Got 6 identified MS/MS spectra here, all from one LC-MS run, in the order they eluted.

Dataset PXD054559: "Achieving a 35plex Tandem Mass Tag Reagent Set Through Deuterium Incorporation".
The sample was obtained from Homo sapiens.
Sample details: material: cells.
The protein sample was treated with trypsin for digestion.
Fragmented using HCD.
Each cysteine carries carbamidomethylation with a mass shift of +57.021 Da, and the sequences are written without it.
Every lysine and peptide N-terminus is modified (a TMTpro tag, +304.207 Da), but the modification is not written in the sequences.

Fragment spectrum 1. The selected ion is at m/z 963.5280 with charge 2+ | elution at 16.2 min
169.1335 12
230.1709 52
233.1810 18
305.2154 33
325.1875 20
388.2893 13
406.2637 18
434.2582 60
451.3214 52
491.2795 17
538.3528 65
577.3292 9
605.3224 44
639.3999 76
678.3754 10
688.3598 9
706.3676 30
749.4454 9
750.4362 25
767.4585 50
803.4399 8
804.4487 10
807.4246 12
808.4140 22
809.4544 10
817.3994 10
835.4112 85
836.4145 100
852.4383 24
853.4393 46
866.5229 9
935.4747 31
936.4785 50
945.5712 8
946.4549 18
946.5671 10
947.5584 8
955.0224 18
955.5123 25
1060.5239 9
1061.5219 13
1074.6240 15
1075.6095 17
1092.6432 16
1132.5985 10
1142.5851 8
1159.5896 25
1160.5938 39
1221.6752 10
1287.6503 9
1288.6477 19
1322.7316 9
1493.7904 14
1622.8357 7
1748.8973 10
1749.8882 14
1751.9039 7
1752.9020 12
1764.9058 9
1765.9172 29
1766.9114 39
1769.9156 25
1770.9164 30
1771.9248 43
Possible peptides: {"EGNTEQPVQTSK": 0.99}
Elemental formula: C69[13C]14H138N18[15N]4O29
Residues whose order the peaks leave open: Q6-P7
Peak labels: {"305.22": "tag ion", "325.19": "internal-QPV", "406.26": "a1", "434.26": "b1", "451.32": "y1", "491.28": "b2", "538.35": "y2", "577.33": "a3", "605.32": "b3", "639.40": "y3", "678.38": "a4", "688.36": "b4-H2O", "706.37": "b4", "749.45": "y4-H2O", "750.44": "y4-NH3", "767.46": "y4", "817.40": "b5-H2O", "835.41": "b5", "866.52": "y5", "945.57": "y6-H2O", "1060.52": "b7", "1159.59": "b8", "1287.65": "b9"}

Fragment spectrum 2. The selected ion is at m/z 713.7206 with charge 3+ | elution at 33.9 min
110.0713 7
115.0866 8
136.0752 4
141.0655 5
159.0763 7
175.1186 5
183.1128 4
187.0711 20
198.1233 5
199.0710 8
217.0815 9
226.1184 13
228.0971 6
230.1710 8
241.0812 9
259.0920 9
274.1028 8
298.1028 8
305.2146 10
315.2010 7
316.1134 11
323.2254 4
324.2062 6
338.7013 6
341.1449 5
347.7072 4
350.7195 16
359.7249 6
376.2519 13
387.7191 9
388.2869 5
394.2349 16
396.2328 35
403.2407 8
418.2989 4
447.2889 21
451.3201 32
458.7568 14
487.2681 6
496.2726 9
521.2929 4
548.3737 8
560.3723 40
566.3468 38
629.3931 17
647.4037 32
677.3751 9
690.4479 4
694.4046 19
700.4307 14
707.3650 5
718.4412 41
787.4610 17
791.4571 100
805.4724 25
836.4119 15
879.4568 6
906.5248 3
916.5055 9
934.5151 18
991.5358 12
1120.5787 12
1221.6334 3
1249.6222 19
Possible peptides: {"AALSASEGEEVPQDK": 0.99}
Elemental formula: C79[13C]14H153N19[15N]4O33
Residues whose order the peaks leave open: none
Peak labels: {"141.07": "internal-SA-H2O", "159.08": "internal-SA", "187.07": "internal-EG", "198.12": "internal-PQ-CO", "199.07": "internal-SE-H2O", "217.08": "internal-SE", "226.12": "internal-PQ", "241.08": "internal-EE-H2O", "259.09": "internal-EE", "274.10": "internal-SEG", "298.10": "internal-EGE-H2O", "305.21": "tag ion", "316.11": "internal-EGE", "338.70": "y3-H2O(2+)", "341.14": "internal-PQD", "347.71": "y3(2+)", "376.25": "b1", "387.72": "y4-NH3(2+)", "396.23": "y4(2+)", "447.29": "b2", "451.32": "y1", "560.37": "b3", "566.35": "y2", "629.39": "b4-H2O", "647.40": "b4", "677.38": "y3-NH3", "690.45": "a5", "694.40": "y3", "700.43": "b5-H2O", "718.44": "b5", "787.46": "b6-H2O", "791.46": "y4", "805.47": "b6", "906.52": "a7", "916.51": "b7-H2O", "934.52": "b7", "991.54": "b8", "1120.58": "b9", "1221.63": "a10", "1249.62": "b10"}

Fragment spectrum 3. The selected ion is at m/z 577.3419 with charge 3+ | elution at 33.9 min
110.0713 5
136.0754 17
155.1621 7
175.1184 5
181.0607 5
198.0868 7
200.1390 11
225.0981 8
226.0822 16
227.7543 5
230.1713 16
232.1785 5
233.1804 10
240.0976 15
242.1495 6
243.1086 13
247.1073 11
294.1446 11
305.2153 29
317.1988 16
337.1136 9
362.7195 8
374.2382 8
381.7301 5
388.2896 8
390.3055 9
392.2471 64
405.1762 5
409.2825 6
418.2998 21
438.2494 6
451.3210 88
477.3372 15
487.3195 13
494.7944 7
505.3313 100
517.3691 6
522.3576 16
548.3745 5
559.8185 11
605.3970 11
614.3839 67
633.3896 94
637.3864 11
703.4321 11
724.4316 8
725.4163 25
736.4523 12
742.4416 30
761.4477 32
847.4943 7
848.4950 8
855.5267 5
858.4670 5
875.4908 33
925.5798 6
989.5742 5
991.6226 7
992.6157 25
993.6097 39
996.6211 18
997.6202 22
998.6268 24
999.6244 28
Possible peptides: {"SIQQNIQYK": 0.99}
Elemental formula: C65[13C]14H130N16[15N]4O22
Residues whose order the peaks leave open: none
Peak labels: {"136.08": "immonium Y", "242.15": "internal-IQ", "243.11": "internal-QN", "305.22": "tag ion", "392.25": "b1", "451.32": "y1", "477.34": "a2", "487.32": "b2-H2O", "505.33": "b2", "605.40": "a3", "614.38": "y2", "633.39": "b3", "724.43": "y3-H2O", "725.42": "y3-NH3", "742.44": "y3", "761.45": "b4", "847.49": "a5", "848.50": "a5 isotope", "855.53": "y4", "858.47": "b5-NH3", "875.49": "b5"}

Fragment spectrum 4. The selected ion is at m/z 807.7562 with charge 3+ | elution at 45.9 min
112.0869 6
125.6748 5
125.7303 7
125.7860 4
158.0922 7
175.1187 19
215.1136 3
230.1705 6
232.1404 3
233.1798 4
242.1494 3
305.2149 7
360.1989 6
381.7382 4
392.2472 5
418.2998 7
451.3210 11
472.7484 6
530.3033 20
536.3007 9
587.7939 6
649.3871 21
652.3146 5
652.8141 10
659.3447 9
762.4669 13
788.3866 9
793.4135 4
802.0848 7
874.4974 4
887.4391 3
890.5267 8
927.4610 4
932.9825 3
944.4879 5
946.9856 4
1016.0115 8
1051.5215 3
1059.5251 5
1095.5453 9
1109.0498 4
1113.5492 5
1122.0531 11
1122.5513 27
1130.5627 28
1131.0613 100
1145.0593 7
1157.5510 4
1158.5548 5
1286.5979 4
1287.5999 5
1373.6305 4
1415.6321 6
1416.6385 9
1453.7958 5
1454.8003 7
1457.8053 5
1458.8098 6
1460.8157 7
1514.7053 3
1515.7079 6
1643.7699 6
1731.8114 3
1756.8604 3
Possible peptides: {"SGSLLQVEETEREEGLGAGR": 0.99}
Elemental formula: C94[13C]7H170N28[15N]2O38
Residues whose order the peaks leave open: G2-S3, V7-E8, T10-E11, G15-L16, G17-A18
Peak labels: {"112.09": "immonium R-NH3", "158.09": "y1-NH3", "175.12": "y1", "215.11": "y2-NH3", "232.14": "y2", "242.15": "internal-LGA", "305.21": "tag ion", "360.20": "y4", "392.25": "b1", "472.75": "y9(2+)", "530.30": "y6", "536.30": "b3", "587.79": "y11(2+)", "649.39": "b4", "652.31": "y12(2+)", "659.34": "y7", "762.47": "b5", "788.39": "y8", "802.08": "parent-NH3(3+)", "890.53": "b6", "927.46": "y9-NH3", "944.49": "y9", "1051.52": "b17-NH3(2+)", "1157.55": "y11-NH3", "1158.55": "y11-NH3 isotope", "1286.60": "y12-NH3", "1287.60": "y12-NH3 isotope", "1415.63": "y13-NH3", "1416.64": "y13-NH3 isotope", "1514.71": "y14-NH3"}

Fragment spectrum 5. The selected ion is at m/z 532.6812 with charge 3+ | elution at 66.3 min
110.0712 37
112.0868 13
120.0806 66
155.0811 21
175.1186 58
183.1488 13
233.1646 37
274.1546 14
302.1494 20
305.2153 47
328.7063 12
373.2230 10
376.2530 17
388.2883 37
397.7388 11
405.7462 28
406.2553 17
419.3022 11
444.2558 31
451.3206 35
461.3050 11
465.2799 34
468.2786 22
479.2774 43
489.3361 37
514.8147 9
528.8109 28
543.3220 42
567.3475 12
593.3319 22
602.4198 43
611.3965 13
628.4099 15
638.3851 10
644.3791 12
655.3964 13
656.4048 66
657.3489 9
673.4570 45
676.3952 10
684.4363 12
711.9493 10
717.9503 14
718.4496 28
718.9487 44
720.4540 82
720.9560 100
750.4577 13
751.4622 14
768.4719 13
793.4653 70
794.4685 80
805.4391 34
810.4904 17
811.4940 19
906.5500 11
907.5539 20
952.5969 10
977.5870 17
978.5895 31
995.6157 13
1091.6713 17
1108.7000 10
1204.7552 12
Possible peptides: {"ALLALPIRPATR": 0.99}
Elemental formula: C67[13C]7H131N19[15N]2O17
Residues whose order the peaks leave open: P6-R8, P9-T11
Peak labels: {"112.09": "immonium R-NH3", "175.12": "y1", "305.22": "tag ion", "376.25": "b1", "405.75": "y7(2+)", "444.26": "y4", "489.34": "b2", "602.42": "b3", "673.46": "b4", "793.47": "y7-NH3", "810.49": "y7", "906.55": "y8-NH3", "977.59": "y9-NH3"}

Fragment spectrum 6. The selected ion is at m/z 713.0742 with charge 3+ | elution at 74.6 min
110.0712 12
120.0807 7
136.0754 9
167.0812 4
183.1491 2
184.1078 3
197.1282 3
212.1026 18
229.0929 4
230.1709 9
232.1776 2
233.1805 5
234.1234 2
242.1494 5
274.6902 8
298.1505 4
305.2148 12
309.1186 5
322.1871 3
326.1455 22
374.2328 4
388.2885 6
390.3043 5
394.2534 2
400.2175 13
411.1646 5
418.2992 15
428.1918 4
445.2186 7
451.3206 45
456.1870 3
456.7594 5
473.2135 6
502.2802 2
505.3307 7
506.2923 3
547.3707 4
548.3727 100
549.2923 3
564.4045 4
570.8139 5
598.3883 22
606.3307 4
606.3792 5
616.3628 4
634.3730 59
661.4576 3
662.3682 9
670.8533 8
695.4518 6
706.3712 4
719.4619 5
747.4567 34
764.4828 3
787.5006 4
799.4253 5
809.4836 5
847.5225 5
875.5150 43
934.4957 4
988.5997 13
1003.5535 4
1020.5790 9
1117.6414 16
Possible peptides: {"ISEIQLEPNNFPK": 0.99}
Elemental formula: C85[13C]14H159N19[15N]4O28
Residues whose order the peaks leave open: P8-N9, N10-F11
Peak labels: {"120.08": "immonium F", "184.11": "internal-PN-CO", "212.10": "internal-PN", "229.09": "internal-NN", "242.15": "internal-IQ", "274.69": "y2(2+)", "305.21": "tag ion", "326.15": "internal-PNN", "390.30": "a1", "418.30": "b1", "451.32": "y1", "473.21": "internal-PNNF", "502.28": "y6-NH3(2+)", "505.33": "b2", "548.37": "y2", "606.38": "a3", "616.36": "b3-H2O", "634.37": "b3", "719.46": "a4", "747.46": "b4", "809.48": "y4", "847.52": "a5", "875.52": "b5", "988.60": "b6", "1003.55": "y6-NH3", "1020.58": "y6", "1117.64": "b7"}